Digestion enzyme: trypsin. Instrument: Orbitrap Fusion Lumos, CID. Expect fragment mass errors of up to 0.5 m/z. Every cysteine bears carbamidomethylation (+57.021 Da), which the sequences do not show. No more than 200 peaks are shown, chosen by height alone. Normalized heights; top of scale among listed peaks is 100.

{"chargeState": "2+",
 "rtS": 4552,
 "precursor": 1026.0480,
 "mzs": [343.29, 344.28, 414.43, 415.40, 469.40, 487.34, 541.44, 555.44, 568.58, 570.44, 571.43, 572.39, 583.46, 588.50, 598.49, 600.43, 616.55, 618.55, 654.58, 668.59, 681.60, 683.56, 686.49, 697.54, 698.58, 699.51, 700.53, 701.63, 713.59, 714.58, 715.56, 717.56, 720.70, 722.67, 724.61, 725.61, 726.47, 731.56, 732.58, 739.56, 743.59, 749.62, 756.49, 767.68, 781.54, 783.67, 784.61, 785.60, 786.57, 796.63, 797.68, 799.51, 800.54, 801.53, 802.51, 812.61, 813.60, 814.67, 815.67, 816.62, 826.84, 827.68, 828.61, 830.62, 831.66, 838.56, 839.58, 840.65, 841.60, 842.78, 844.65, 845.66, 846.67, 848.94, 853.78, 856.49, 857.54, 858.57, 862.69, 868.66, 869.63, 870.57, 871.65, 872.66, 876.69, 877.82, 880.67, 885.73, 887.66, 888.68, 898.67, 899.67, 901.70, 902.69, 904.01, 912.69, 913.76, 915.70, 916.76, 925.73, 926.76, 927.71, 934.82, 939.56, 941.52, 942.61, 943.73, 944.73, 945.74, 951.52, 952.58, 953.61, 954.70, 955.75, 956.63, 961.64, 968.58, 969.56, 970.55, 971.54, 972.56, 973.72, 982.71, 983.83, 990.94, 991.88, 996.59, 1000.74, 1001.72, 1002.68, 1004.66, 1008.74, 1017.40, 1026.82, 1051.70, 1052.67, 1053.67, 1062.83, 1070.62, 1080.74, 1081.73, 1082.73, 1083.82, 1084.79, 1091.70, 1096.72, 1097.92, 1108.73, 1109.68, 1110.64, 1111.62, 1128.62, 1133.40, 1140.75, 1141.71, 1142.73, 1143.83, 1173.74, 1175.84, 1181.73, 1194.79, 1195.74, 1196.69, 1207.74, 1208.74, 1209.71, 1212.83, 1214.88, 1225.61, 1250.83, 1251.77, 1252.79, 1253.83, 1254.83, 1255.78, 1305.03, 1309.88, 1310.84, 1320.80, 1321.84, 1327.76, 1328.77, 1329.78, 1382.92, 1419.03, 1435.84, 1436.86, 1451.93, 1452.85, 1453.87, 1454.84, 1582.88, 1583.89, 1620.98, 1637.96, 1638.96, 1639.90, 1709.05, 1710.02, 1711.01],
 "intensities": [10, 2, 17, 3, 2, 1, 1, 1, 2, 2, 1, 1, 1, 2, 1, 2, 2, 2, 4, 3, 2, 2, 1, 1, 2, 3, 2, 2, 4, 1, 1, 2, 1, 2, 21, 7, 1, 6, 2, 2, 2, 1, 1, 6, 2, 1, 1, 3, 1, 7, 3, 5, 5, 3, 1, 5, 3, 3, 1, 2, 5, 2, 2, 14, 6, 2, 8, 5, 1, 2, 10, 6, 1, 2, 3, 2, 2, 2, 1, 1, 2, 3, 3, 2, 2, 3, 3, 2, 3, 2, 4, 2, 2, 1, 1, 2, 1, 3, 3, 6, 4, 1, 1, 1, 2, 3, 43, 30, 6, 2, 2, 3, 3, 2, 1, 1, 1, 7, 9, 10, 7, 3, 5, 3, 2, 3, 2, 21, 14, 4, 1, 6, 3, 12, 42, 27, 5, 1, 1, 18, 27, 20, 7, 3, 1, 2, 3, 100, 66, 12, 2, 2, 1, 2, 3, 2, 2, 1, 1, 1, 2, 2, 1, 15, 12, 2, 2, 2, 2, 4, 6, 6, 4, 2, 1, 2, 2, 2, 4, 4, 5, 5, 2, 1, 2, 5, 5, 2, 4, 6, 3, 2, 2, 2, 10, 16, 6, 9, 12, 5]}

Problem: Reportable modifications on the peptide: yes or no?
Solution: No.

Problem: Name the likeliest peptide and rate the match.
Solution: LLELFDLVGPDDPNVAPAR
Confidence in the match: secure, 99%

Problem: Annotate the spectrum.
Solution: y_3 +PAR (343.29), y_4 +A (414.43), y_7 +PNV (724.61), y_8 +D (839.58), y_10 +PD (1051.70), y_11 +G (1108.73), y_12 +V (1207.74), y_13 +L (1320.80), y_14 +D (1435.84), b_5 (616.55), b_6 +D (731.56), b_7 +L (844.65), b_8 +V (943.73), b_9 +G (1000.74), b_10 +P (1097.92), b_12 +DD (1327.76), b_15 +PNV (1637.96), b_16 +A (1709.05), b_6-H2O (713.59), b_8-H2O (925.73), b_9-H2O (982.71), b_10-NH3 (1080.74), a_5 (588.50), a_8 (915.70), y_4 isotope (415.40), b_6-H2O isotope (714.58), y_7 isotope (725.61), b_6 isotope (732.58), y_8 isotope (840.65), b_7 isotope (845.66), b_8-H2O isotope (926.76), b_8 isotope (944.73), b_9-H2O isotope (983.83), b_9 isotope (1001.72), y_10 isotope (1052.67), y_11 isotope (1109.68), y_12 isotope (1208.74), b_12 isotope (1328.77), y_14 isotope (1436.86), b_16 isotope (1710.02)

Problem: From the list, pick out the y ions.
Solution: y3, y4, y7, y8, y10, y11, y12, y13 and y14.